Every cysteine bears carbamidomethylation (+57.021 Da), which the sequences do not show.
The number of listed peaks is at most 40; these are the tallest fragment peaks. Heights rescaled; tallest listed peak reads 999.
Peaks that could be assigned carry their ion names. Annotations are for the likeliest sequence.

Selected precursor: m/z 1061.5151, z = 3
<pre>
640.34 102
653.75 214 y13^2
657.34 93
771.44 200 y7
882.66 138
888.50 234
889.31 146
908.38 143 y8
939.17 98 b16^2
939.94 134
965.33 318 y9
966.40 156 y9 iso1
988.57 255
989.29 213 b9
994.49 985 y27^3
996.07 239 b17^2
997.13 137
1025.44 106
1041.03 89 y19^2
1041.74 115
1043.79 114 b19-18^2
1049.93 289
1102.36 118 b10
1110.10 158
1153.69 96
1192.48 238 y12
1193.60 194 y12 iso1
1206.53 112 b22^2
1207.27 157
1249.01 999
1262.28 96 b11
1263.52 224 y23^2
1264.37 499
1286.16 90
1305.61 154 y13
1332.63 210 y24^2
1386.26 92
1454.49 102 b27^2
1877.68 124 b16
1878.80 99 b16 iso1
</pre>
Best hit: SDSTEHGFQLCKQMLDLGGLGHSASLHTR
Estimated probability: 0.90
PTMs: only the fixed ones; Molecular formula: C133H212N42O45S2; Backbone bonds with an ion: 12 of 28; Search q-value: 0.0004; Protein: Aldehyde-alcohol dehydrogenase (C8U37_1337, A0A2T5I843); Protein's organism: Trichococcus patagoniensis; Precursor neutral mass: 3181.523 Da; Stretches of unproven order: S1-D2, S3-E5, G7-Q9, K12-D16, G18-L20, S23-H27, T28-R29

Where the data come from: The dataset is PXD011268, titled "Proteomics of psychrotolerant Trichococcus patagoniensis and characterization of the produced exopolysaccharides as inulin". Species: Trichococcus patagoniensis. Conditions of this sample: strain: DSM 18806T; material: cells; treatment: growth at 30 °C; extract: French press lysate, in-gel tryptic digest; fraction: gel slice a. Peptides were produced with trypsin as the protease. Acquisition: CID on LTQ Orbitrap. Fragment tolerance: 0.5 m/z.